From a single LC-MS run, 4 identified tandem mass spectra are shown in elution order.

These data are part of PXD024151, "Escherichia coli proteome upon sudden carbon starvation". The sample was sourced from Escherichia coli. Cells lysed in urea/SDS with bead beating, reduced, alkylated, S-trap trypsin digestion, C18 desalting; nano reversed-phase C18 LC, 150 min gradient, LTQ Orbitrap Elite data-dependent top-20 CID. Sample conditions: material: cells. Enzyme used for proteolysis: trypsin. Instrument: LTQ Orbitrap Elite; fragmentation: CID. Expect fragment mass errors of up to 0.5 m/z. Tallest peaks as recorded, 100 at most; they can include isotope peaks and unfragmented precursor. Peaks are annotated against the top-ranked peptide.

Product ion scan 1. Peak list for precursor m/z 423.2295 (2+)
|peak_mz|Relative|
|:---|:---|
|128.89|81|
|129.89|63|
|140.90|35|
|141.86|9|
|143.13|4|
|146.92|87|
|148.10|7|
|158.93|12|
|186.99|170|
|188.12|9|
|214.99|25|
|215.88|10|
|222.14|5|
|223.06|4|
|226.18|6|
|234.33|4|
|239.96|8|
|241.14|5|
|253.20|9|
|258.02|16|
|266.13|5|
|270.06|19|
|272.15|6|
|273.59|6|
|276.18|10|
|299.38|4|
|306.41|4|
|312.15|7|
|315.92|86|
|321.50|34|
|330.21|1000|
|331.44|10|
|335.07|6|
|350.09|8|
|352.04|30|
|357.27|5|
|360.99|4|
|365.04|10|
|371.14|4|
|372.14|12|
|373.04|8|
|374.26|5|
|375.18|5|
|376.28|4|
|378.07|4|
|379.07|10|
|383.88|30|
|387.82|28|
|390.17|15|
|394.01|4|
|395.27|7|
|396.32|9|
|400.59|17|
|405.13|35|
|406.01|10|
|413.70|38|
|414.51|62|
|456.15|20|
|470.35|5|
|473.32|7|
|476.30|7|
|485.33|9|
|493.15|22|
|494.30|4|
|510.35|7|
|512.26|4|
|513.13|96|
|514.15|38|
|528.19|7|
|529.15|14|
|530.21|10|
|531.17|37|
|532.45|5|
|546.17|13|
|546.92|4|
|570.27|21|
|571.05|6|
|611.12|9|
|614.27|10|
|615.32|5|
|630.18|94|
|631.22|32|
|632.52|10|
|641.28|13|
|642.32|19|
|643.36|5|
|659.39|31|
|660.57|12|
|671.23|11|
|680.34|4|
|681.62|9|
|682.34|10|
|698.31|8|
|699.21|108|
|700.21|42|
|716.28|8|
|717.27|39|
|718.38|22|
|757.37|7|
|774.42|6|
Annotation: 146.92 y1 +K; 659.39 y5; 330.21 y5++; 387.82 y6++ +D; 186.99 b2 +AD; 456.15 b4 +LR; 570.27 b5 +N; 699.21 b6 +E; 128.89 y1-H2O; 660.57 y5 isotope; 700.21 b6 isotope
Putative peptide: ADLRNEK - 99%

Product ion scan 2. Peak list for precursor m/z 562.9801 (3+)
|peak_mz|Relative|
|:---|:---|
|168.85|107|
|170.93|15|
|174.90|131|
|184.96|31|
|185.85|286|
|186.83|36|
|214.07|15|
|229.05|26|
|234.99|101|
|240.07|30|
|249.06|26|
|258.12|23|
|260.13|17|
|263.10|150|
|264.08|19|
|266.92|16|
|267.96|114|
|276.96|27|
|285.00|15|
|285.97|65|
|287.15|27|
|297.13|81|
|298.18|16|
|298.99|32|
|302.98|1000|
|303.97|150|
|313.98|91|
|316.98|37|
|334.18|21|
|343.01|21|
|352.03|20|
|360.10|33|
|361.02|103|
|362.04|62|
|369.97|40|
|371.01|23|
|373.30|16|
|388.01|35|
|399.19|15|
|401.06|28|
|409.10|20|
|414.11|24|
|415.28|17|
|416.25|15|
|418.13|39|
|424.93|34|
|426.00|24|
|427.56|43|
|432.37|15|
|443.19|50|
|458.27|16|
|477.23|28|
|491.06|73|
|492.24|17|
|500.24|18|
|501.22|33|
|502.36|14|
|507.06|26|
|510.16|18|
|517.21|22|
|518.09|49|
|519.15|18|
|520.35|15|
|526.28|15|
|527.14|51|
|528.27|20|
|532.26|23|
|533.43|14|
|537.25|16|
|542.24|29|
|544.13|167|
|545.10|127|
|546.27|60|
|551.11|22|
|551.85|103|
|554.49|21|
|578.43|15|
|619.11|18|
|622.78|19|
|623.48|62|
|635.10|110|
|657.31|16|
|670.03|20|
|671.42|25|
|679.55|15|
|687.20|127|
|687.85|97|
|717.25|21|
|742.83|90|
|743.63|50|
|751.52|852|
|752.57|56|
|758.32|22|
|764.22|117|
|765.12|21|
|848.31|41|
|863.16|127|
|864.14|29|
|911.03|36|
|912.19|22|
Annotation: 542.24 y5; 687.20 y12++; 751.52 y13++ +Q; 544.13 y14+++ +Q; 185.85 b2 +GQ; 313.98 b3 +Q; 443.19 b4 +E; 297.13 b3-NH3
Putative peptide: GQQEQYVALKQPAVK - 99%

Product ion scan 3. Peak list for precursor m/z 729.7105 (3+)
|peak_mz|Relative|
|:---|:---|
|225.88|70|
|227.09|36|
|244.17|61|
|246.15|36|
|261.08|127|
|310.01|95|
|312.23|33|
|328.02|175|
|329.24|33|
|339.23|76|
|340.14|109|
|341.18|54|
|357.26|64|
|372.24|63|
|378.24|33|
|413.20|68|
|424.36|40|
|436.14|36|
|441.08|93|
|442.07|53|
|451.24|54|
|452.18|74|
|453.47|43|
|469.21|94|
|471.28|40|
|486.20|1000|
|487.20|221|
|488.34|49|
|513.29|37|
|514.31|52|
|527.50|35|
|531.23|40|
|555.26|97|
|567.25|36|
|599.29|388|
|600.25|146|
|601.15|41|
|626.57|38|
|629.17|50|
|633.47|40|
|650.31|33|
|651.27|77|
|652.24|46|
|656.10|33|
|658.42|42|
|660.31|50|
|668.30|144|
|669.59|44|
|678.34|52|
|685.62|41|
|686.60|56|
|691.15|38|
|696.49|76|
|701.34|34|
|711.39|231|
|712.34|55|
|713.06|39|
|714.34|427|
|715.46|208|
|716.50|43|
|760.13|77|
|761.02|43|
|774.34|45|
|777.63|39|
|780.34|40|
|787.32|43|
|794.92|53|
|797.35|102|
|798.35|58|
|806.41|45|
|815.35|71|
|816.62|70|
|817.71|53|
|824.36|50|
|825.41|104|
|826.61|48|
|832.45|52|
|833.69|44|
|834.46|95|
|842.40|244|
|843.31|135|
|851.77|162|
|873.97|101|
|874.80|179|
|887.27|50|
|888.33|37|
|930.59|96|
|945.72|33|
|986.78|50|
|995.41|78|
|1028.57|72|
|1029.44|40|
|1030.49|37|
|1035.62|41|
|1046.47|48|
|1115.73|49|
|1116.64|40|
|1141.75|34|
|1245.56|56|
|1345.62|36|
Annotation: 261.08 y2 +NK; 486.20 y4 +PQ; 599.29 y5 +L; 714.34 y6 +D; 842.40 y7 +Q; 873.97 y14++; 930.59 y15++ +L; 328.02 b3 +TPE; 441.08 b4 +L; 555.26 b5 +N; 668.30 b6 +L; 815.35 b7 +F; 1345.62 b11; 794.92 b13++ +QD; 851.77 b14++ +L; 469.21 y4-NH3; 824.36 y7-H2O; 825.41 y7-NH3; 310.01 b3-H2O; 650.31 b6-H2O; 651.27 b6-NH3; 797.35 b7-H2O; 487.20 y4 isotope; 600.25 y5 isotope; 715.46 y6 isotope; 843.31 y7 isotope
Putative peptide: TPELNLFKESWQDLPQNK - 99%

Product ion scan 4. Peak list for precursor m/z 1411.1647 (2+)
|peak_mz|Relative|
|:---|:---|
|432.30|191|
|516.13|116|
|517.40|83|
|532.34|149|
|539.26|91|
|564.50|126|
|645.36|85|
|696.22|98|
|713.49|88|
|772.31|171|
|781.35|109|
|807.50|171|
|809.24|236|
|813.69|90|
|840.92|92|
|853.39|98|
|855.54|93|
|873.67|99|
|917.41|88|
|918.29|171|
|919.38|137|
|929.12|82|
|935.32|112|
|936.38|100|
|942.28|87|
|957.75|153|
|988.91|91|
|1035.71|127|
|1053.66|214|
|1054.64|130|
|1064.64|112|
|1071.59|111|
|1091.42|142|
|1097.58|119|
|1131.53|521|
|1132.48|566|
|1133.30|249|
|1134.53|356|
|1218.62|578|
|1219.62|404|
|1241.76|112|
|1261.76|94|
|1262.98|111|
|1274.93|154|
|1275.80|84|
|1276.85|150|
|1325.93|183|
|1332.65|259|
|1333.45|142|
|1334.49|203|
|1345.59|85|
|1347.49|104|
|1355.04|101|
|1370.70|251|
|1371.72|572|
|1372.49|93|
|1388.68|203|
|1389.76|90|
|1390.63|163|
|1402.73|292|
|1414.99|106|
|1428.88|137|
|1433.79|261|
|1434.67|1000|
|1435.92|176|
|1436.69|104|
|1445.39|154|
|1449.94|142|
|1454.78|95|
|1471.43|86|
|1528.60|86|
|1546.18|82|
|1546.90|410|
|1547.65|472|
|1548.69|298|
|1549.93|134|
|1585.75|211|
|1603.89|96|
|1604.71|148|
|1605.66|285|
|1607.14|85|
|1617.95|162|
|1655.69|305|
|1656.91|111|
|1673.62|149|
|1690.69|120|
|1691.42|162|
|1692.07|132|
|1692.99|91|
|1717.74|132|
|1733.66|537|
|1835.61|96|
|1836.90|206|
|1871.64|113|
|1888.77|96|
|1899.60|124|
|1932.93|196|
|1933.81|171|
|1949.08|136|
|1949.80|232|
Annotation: 432.30 y3 +EQR; 807.50 y6 +MED; 935.32 y7 +Q; 1131.53 y9 +PV; 1218.62 y10 +S; 1332.65 y11 +N; 1433.79 y12 +T; 1546.90 y13 +L; 1949.08 y16 +DTW; 532.34 b5; 1388.68 b12; 1603.89 b14 +TN; 855.54 b8-H2O; 1071.59 b10-H2O; 1370.70 b12-H2O; 1585.75 b14-H2O; 917.41 y7-H2O or y15++; 1219.62 y10 isotope; 1333.45 y11 isotope; 1389.76 b12 isotope
Putative peptide: MLDTADLLDTWLTNSPVQMEDEQR - 99%